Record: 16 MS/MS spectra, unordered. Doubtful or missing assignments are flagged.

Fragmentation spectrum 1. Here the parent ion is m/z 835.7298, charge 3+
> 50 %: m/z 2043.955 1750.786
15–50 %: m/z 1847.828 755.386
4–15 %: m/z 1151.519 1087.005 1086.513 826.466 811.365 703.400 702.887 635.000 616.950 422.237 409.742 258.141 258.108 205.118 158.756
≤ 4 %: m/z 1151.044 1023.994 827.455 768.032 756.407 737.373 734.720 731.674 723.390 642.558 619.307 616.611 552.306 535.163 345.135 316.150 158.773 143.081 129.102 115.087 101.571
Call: ATGDETGAKVERADGYEPPVQESV (strong, 90%)
PTMs: none
Mass error: +0.4 ppm
Cleavages seen: 7 of 23
Measured neutral mass: 2504.168 Da
Peak assignments:
1750.786 → b17
2043.955 → b20
755.386 → y7
1847.828 → b18
1087.005 → b21++ M+1
205.118 → y2
258.108 → internal-QE
422.237 → internal-PPVQ
1086.513 → b21++
811.365 → b16++
345.135 → b4
1151.044 → b22++
737.373 → y7-H2O
316.150 → y3-H2O

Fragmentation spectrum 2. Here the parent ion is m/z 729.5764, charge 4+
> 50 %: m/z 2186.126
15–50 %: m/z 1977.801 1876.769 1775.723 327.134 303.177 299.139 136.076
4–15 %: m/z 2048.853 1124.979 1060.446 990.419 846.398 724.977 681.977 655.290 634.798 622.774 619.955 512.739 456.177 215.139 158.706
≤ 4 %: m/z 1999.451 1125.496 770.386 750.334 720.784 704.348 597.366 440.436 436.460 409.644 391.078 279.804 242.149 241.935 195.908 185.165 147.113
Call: YYEVLGAAATTDYNNNHEGREEDQR (strong, 90%)
PTMs: none
Mass error: +0.4 ppm
Cleavages seen: 8 of 24
Measured neutral mass: 2914.276 Da
Peak assignments:
1977.801 → y16
299.139 → a2
1876.769 → y15
136.076 → Imm-Y
303.177 → y2
327.134 → b2
1775.723 → y14
456.177 → b3
2048.853 → y17
1060.446 → y18++
242.149 → internal-LGA

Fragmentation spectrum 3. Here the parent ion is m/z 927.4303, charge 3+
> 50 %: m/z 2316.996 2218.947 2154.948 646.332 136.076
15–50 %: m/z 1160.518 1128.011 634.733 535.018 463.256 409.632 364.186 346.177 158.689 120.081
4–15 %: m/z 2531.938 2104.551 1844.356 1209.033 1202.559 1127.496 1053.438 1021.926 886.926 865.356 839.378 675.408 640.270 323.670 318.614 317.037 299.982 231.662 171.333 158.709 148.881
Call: VTYVVLDEADRMFDM[+15.9949]GFEPQVM[+15.9949]R (weak, 50%); VTYVVLDEADRM[+15.9949]FDMGFEPQVM[+15.9949]R (very weak, 10%)
Measured neutral mass: 2779.269 Da
Peak assignments (first sequence):
2218.947 → y18
2154.948 → y18-CH4SO
646.332 → y5
136.076 → Imm-Y
346.177 → b3-H2O
463.256 → b4
364.186 → b3
120.081 → Imm-F
675.408 → b6
323.670 → y5++
1053.438 → y17++

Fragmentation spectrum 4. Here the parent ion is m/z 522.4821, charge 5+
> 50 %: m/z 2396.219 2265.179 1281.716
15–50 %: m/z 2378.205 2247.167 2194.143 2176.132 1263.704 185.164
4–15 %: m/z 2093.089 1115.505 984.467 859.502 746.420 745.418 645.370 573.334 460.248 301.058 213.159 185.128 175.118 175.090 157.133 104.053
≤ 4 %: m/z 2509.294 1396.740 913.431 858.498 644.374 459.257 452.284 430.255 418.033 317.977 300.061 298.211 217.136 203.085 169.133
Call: VLMATNRPDTLDPALMRPGRLDR (strong, 90%)
PTMs: none
Mass error: +0.1 ppm
Cleavages seen: 8 of 22
Measured neutral mass: 2607.374 Da
Peak assignments:
2396.219 → y21
1281.716 → y11
2265.179 → y20
2194.143 → y19
2247.167 → y20-H2O
185.164 → a2
2378.205 → y21-H2O
1263.704 → y11-H2O
2176.132 → y19-H2O
213.159 → b2
175.118 → y1
104.053 → Imm-M
185.128 → internal-AL
157.133 → internal-AL-CO
175.090 → internal-MA-CO
2093.089 → y18
203.085 → internal-MA
2509.294 → y22
1396.740 → y12

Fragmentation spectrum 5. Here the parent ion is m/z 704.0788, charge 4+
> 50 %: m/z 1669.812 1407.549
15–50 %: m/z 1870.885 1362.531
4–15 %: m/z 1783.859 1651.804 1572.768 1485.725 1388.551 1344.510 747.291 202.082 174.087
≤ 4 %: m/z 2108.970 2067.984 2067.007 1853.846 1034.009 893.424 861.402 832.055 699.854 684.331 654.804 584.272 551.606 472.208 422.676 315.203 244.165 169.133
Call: NSTGSQDGPVSNPSSSNSSQDSLHKAPK (strong, 90%)
PTMs: none
Mass error: +0.0 ppm
Cleavages seen: 10 of 27
Measured neutral mass: 2812.286 Da
Peak assignments:
1669.812 → y16
1870.885 → y18
1783.859 → y17
1572.768 → y15
202.082 → b2
1485.725 → y14
1651.804 → y16-H2O
747.291 → b8
174.087 → a2
244.165 → y2
1853.846 → y18-NH3
2067.007 → y20
315.203 → y3
699.854 → y13++
1034.009 → y20++

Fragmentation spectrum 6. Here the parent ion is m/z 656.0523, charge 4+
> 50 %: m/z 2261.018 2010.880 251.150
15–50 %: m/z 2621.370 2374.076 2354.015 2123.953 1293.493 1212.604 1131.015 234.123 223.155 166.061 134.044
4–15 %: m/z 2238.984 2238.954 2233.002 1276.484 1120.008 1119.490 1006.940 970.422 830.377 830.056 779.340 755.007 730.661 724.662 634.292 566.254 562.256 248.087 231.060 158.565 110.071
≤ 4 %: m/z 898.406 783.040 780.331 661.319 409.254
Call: LHPESKDDKHGSYEDAVHSGALND (weak, 60%)
Measured neutral mass: 2620.180 Da
Peak assignments:
251.150 → b2
2261.018 → b21
2354.015 → y22-NH3
2374.076 → b22
1131.015 → b21++
134.044 → y1
223.155 → a2
231.060 → y2-NH3
248.087 → y2
730.661 → b20+++
110.071 → Imm-H
830.056 → b23+++

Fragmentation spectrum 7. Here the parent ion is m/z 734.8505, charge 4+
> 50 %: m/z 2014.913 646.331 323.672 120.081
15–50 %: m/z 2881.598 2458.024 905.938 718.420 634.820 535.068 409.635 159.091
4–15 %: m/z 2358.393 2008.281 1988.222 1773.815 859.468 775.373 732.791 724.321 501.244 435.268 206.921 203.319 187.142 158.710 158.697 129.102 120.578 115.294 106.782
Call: RVTYVVLDEADRMFDM[+15.9949]GFEPQVM[+15.9949]R (weak, 60%)
Measured neutral mass: 2935.373 Da
Peak assignments:
2014.913 → b17
646.331 → y5
120.081 → Imm-F
323.672 → y5++
718.420 → b6
905.938 → b15++
775.373 → y6

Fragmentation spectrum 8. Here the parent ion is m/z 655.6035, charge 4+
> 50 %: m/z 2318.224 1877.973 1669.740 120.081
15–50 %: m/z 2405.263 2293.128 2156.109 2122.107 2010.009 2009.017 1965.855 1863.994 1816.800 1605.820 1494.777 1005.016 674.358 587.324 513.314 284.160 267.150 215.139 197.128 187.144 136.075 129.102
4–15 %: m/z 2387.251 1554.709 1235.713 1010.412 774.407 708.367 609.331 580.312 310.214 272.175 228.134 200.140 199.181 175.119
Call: ITSPVLMGEENNVVHNQKVEILR (strong, 90%)
PTMs: none
Mass error: -0.0 ppm
Cleavages seen: 7 of 22
Measured neutral mass: 2618.385 Da
Peak assignments:
1877.973 → y16
2318.224 → y20
2122.107 → y18
2010.009 → y17 M+1
1005.016 → y17++
2405.263 → y21
197.128 → b2-H2O
2009.017 → y17
187.144 → a2
284.160 → b3-H2O
215.139 → b2
2387.251 → y21-H2O
175.119 → y1
580.312 → y20++++
310.214 → internal-PVL
1235.713 → y10

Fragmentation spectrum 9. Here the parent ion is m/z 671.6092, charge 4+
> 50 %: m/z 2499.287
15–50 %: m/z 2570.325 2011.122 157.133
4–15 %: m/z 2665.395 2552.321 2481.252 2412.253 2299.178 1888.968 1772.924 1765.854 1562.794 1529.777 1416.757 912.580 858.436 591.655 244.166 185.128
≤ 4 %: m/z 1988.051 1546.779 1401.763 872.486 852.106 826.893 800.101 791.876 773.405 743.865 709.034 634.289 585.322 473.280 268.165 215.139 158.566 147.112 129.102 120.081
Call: LASLSSHVTELEEDLDTARKDLIK (strong, 90%)
PTMs: none
Mass error: +0.0 ppm
Cleavages seen: 10 of 23
Measured neutral mass: 2682.408 Da
Peak assignments:
2499.287 → y22
2570.325 → y23
157.133 → a2
2299.178 → y20
185.128 → b2
244.166 → a3
1888.968 → y16
2412.253 → y21
2481.252 → y22-H2O
2552.321 → y23-H2O
1416.757 → y12
129.102 → y1-H2O
147.112 → y1
709.034 → y18+++
773.405 → y13++
1988.051 → y17

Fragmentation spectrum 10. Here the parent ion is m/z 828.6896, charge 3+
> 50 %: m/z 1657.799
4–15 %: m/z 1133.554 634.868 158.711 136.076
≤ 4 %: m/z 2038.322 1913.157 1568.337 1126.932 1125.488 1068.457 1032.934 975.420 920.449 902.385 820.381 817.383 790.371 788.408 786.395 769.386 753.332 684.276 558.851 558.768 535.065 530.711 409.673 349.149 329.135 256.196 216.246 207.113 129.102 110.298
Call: AYNADFDGDEMNAHFPQSELGR (weak, 60%)
Measured neutral mass: 2483.047 Da
Peak assignments:
136.076 → Imm-Y
975.420 → y17++
207.113 → a2
1032.934 → y18++
1068.457 → y19++
786.395 → y7
1125.488 → y20++
349.149 → b3
769.386 → y7-NH3

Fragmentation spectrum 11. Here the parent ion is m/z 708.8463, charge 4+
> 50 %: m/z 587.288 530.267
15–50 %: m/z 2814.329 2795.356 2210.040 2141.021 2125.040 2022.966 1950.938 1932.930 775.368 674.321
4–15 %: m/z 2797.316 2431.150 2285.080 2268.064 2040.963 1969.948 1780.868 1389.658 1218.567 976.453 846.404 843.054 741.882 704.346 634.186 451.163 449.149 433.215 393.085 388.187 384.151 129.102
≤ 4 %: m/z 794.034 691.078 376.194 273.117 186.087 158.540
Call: QGSQLNLNDHLLGHSPSSTATSGPGGGSR (strong, 90%)
PTMs: none
Mass error: +0.5 ppm
Cleavages seen: 10 of 28
Measured neutral mass: 2831.356 Da
Peak assignments:
530.267 → y6
587.288 → y7
674.321 → y8
775.368 → y9
2141.021 → b21-H2O
704.346 → precursor-H2O++++
1969.948 → b19-NH3
1218.567 → y14
846.404 → y10
433.215 → y5
1780.868 → b17-H2O
384.151 → b4-NH3
2040.963 → b20-NH3
2285.080 → b23-H2O
388.187 → y9++
186.087 → b2
376.194 → y4
273.117 → b3

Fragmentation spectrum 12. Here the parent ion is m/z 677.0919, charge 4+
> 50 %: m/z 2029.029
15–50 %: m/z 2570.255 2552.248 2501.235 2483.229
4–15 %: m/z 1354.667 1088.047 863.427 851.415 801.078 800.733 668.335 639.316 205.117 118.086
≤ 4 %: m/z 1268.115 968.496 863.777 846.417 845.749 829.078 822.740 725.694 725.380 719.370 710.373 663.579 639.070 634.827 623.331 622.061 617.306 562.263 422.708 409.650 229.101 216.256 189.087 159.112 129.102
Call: EVEHFLKAEPEKNGEVVHTPETSV (strong, 90%)
PTMs: none
Mass error: +1.5 ppm
Cleavages seen: 5 of 23
Measured neutral mass: 2704.338 Da
Peak assignments:
2570.255 → b23-H2O
2483.229 → b22-H2O
2501.235 → b22
118.086 → y1
205.117 → y2
800.733 → b21+++
851.415 → y8-H2O
863.427 → b23+++
968.496 → y9
710.373 → b12-H2O++
719.370 → b12++

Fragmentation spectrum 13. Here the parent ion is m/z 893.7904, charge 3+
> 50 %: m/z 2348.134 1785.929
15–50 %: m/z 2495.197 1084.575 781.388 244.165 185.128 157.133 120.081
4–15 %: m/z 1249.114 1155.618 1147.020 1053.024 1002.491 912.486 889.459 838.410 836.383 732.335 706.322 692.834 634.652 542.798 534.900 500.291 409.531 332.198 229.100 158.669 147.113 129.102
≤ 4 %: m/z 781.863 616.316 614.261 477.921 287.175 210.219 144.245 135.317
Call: IAFGGETDEATRYIAPTVLTDVDPK (strong, 90%)
PTMs: none
Mass error: +2.0 ppm
Cleavages seen: 9 of 24
Measured neutral mass: 2678.349 Da
Peak assignments:
2348.134 → y22
244.165 → y2
2495.197 → y23
185.128 → b2
120.081 → Imm-F
1084.575 → y10
157.133 → a2
1155.618 → y11
129.102 → y1-H2O
706.322 → b13++
1053.024 → y19++
1002.491 → y18++
147.113 → y1
332.198 → b3
838.410 → b16-NH3++
542.798 → y10++

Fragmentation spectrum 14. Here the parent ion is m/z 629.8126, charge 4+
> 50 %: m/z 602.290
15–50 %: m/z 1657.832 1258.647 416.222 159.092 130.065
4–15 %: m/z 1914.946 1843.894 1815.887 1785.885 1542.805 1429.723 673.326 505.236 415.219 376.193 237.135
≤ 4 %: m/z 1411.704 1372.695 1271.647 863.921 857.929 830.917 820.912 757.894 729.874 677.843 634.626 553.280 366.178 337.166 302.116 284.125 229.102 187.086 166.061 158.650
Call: VHELKEHNGQVTGIDWAPESNR (very strong, 99%)
PTMs: none
Mass error: +0.4 ppm
Cleavages seen: 11 of 21
Measured neutral mass: 2515.221 Da
Peak assignments:
602.290 → y5
1657.832 → b15
159.092 → Imm-W
1429.723 → b13
1914.946 → b17
376.193 → y3
237.135 → b2
673.326 → y6
1542.805 → b14
1843.894 → b16
505.236 → y4
1372.695 → b12
1271.647 → b11
553.280 → b15+++
1411.704 → b13-H2O
337.166 → y6++
302.116 → internal-DW
820.912 → b15-NH3++
366.178 → b3
677.843 → b12-H2O++

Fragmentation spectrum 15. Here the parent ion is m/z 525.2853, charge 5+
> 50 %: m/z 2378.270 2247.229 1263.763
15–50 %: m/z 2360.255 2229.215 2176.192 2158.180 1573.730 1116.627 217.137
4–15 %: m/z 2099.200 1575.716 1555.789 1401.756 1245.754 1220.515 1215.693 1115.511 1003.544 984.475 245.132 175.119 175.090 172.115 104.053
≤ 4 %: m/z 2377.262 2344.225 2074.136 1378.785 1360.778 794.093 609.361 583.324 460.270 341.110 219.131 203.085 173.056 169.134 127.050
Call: MIMATNRPDTLDPALLRPGRLDR (strong, 90%)
PTMs: none
Mass error: +0.3 ppm
Cleavages seen: 6 of 22
Measured neutral mass: 2621.390 Da
Peak assignments:
2378.270 → y21
1263.763 → y11
2247.229 → y20
217.137 → a2
2176.192 → y19
2229.215 → y20-H2O
2360.255 → y21-H2O
2158.180 → y19-H2O
1245.754 → y11-H2O
104.053 → Imm-M
245.132 → b2
175.119 → y1
175.090 → internal-MA-CO
203.085 → internal-MA
1360.778 → y12-H2O
1378.785 → y12
460.270 → y12+++

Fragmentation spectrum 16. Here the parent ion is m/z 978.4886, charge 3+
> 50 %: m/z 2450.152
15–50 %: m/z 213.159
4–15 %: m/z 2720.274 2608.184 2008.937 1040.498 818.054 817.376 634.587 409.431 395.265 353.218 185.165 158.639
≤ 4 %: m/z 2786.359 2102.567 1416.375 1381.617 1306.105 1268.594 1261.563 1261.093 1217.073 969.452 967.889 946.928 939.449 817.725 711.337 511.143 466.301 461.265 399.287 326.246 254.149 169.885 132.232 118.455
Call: VIISAPSADAPMFVMGVNHEKYDNSLK (strong, 90%)
PTMs: none
Mass error: -0.8 ppm
Cleavages seen: 7 of 26
Measured neutral mass: 2932.444 Da
Peak assignments:
2450.152 → y22
213.159 → b2
2608.184 → y24
2008.937 → y17
185.165 → a2
395.265 → b4-H2O
1040.498 → y18++
1261.093 → y23++
466.301 → b5-H2O
1217.073 → y22-NH3++
461.265 → y4
326.246 → b3

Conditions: Taxon: Homo sapiens. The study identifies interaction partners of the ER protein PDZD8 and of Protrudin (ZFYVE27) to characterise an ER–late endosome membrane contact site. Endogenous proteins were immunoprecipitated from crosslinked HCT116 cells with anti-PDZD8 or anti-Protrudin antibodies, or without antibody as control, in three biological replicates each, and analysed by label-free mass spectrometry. The protease used was trypsin. Mass spectrometer: Q Exactive Plus. These are deconvoluted peaks, so an ion of higher charge, the precursor included, can appear at its 1+ m/z.